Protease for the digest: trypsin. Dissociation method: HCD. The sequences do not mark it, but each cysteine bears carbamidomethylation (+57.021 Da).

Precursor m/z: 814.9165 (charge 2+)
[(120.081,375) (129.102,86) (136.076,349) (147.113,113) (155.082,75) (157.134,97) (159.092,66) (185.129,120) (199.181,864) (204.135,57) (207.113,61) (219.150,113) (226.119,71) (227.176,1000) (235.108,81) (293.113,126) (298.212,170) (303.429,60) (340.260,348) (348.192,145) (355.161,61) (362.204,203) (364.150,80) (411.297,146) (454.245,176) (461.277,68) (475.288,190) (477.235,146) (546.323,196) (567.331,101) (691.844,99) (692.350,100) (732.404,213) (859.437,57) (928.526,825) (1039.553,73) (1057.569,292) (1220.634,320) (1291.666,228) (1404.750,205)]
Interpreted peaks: {"immonium F": 120.081, "immonium Y": 136.076, "b5-H2O": 454.245, "a2": 219.150, "y1": 147.113, "y12 2+ M+1": 692.350, "y12 2+": 691.844, "y1-H2O": 129.102}
Peptide: FVPGAEEYILESFK
Assignment confidence: low
Measured neutral mass: 1627.818 Da